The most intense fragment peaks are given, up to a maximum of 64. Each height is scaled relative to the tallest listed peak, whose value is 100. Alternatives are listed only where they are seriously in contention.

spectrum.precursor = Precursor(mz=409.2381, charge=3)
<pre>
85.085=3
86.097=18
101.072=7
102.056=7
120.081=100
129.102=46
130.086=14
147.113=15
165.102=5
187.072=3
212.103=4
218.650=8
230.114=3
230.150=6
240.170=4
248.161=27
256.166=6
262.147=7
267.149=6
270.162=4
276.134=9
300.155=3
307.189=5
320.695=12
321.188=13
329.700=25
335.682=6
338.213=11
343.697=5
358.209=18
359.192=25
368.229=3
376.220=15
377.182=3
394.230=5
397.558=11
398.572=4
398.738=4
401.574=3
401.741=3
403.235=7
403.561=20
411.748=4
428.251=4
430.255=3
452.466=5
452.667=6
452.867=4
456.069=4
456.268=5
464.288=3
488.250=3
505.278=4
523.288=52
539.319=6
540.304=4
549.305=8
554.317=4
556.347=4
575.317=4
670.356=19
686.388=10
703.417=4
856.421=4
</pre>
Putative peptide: KKLGEFFQTK, 99%
Modified residues: none
Formula: C58H92N14O15
Monoisotopic mass: 1224.6867 Da
Share of listed intensity explained: 74%
Backbone bonds with an ion: 8 of 9
Observed mass: 1224.692 Da
Residues whose order the peaks leave open: G4-E5
Explained peaks: y1 at 147.113, y2 at 248.161, y3 at 376.220, y4 at 523.288, y4^2+ at 262.147, y5 at 670.356, y5^2+ at 335.682, y7 at 856.421, y9^2+ at 549.305, b2^2+ at 129.102, b5 at 556.347, b6 at 703.417, b9^2+ at 540.304, y1-17 at 130.086, y2-18 at 230.150, y3-18 at 358.209, y3-17 at 359.192, y4-18 at 505.278, b2-17 at 240.170, b5-17 at 539.319, b5-17^2+ at 270.162, b6-17 at 686.388, b6-17^2+ at 343.697, p-18^3+ at 403.235, p-17^3+ at 403.561, internal GE at 187.072, internal QT-18 at 212.103, internal QT at 230.114, internal FQ at 276.134, internal LGE at 300.155, internal FQT at 377.182, internal KLGE at 428.251, imm(L/I) at 86.097, imm(Q) at 101.072, imm(E) at 102.056, imm(F) at 120.081

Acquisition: The sample is from Homo sapiens. Sample details: strain: HEK293T; material: cells. The peptides come from proteins digested with trypsin. Tandem mass spectra were obtained by HCD.